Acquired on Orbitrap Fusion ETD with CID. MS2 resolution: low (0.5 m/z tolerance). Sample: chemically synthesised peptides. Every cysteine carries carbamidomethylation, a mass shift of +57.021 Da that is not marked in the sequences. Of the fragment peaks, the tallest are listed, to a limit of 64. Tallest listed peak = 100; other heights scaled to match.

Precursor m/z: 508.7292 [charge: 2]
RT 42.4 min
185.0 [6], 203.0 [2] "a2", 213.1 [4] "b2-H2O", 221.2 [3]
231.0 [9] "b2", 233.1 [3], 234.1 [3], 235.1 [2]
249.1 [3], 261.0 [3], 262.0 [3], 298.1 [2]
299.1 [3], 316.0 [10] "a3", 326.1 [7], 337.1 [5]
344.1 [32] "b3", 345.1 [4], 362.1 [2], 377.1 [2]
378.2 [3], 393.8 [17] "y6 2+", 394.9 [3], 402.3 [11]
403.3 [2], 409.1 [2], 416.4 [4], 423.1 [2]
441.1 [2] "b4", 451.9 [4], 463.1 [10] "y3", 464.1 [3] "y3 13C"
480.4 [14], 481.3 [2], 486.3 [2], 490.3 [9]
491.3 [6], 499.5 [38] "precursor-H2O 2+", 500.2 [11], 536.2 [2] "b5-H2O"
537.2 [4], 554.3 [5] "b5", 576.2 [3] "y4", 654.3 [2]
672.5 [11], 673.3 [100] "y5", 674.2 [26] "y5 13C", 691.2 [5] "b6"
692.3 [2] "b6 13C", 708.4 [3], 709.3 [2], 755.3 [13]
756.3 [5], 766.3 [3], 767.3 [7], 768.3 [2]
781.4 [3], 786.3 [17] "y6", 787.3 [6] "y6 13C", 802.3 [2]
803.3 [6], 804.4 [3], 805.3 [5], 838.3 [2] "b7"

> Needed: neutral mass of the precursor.
Neutral mass = 2 × (m/z − 1.00728) = 1015.444 Da.

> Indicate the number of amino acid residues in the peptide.
Residue count: 8.

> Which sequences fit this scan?
DDLPIHFC 0.99

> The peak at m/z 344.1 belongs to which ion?
Ion: b3. m/z: 344.1. Corresponds to the first 3 residues (DDL), charge 1+.

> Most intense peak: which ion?
The m/z 673.3 peak is y5, meaning the last 5 residues (PIHFC), charge 1+.

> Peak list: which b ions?
b2, b3, b4, b5, b6 and b7.